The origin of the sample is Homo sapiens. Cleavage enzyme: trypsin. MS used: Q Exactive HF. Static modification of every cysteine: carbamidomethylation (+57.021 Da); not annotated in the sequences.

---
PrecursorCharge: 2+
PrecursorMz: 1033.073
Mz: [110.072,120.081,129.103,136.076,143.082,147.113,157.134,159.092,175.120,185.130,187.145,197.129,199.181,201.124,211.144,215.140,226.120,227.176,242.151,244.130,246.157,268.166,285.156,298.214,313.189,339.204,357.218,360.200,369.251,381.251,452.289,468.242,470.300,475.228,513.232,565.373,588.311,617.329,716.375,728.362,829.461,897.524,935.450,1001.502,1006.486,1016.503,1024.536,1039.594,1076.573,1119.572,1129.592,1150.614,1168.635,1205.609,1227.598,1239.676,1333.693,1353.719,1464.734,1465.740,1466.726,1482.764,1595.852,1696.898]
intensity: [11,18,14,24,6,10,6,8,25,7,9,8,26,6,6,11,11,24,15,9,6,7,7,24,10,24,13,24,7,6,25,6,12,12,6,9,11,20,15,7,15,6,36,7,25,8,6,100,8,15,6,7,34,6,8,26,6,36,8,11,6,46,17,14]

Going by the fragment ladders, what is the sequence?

Precursor record: m/z 1033.073 | charge 2+ | neutral mass 2064.131 Da.

y series, read from the C-terminus, starting from water plus a proton (19.018):
y1 175.120: +156.102 = R
y2 246.157: +71.037 = A
y3 360.200: +114.043 = N
y4 475.228: +115.028 = D
y5 588.311: +113.083 = L/I
y6 716.375: +128.064 = Q
y7 829.461: +113.086 = L/I
y9 1039.594: +210.133 = tentatively L/I + P, order unknown
y10 1168.635: +129.041 = tentatively E
y11 1239.676: +71.041 = A
y12 1353.719: +114.043 = N
y13 1482.764: +129.045 = E
y14 1595.852: +113.088 = L/I
y15 1696.898: +101.046 = T
Delta mass, final y ion to intact peptide (MH+): 368.24 = unidentified residues

b series, read from the N-terminus, beginning at a proton (1.007):
b2 227.176: +226.169 = tentatively L/I + L/I
b3 298.214: +71.038 = A
b4 369.251: +71.037 = A
b5 470.300: +101.049 = T

Putting the steps together: {226.169}AATLENA{129.041}{210.133}LQLDNAR. This is not a full sequence. Read L as L or I.

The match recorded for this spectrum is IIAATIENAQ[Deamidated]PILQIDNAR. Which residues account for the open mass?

II weighs 226.168, for the gap of 226.169.
Q[Deamidated] weighs 129.043, for the gap of 129.041.
PI weighs 210.137, for the gap of 210.133.
The peptide's calculated mass is 2064.122 Da.

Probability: 99%
Fragment ions:
m/z 143.082: internal AA
m/z 157.134: internal IA-CO
m/z 175.120: y1
m/z 185.130: internal IA
m/z 187.145: internal TI-CO
m/z 197.129: internal TI-H2O
m/z 199.181: a2
m/z 211.144: internal PI
m/z 215.140: internal TI
m/z 226.120: internal AAT-H2O
m/z 227.176: b2
m/z 242.151: internal LQ
m/z 244.130: internal AAT
m/z 246.157: y2
m/z 298.214: b3
m/z 357.218: internal IAAT
m/z 360.200: y3
m/z 369.251: b4
m/z 452.289: b5-H2O
m/z 470.300: b5
m/z 475.228: y4
m/z 565.373: b6-H2O
m/z 588.311: y5
m/z 716.375: y6
m/z 829.461: y7
m/z 1039.594: y9
m/z 1168.635: y10
m/z 1239.676: y11
m/z 1353.719: y12
m/z 1465.740: y13-NH3
m/z 1482.764: y13
m/z 1595.852: y14
m/z 1696.898: y15